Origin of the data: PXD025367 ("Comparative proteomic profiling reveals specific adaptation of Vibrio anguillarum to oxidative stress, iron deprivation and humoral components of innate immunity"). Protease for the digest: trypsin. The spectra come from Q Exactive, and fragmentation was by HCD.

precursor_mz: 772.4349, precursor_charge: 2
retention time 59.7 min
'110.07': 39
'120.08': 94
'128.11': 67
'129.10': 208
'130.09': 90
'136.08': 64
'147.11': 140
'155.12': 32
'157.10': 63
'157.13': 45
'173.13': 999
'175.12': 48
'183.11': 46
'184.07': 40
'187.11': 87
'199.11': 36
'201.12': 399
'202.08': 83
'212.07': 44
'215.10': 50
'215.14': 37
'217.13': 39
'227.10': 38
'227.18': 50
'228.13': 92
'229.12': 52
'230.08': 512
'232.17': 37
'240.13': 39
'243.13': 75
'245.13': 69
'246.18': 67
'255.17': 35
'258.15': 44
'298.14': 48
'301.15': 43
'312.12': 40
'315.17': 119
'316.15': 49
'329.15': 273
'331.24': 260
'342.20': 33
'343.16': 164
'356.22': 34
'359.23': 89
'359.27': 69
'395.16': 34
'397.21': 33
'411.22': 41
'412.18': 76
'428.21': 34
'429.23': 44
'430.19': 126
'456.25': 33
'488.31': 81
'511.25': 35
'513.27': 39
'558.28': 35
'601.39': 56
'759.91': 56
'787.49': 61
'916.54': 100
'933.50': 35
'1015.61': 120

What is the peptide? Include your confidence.
1) TVNDVVESVIELVK: 99%

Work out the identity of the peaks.
y1	147.11
y2	246.18
y3	359.27
y4	488.31
y5	601.39
y7	787.49
y8	916.54
y9	1015.61
b2	201.12
b3	315.17
b4	430.19
y1-H2O	129.10
y1-NH3	130.09
b2-H2O	183.11
b3-NH3	298.14
b4-H2O	412.18
b5-H2O	511.25
a2	173.13
internal-SV	187.11
internal-ND-CO	202.08
internal-DV	215.10
internal-IE-CO	215.14
internal-VE	229.12
internal-ND	230.08
internal-IE	243.13
internal-VES	316.15
internal-VND	329.15
internal-VIE	342.20
internal-IEL	356.22
internal-VNDV	428.21
internal-ESVI	429.23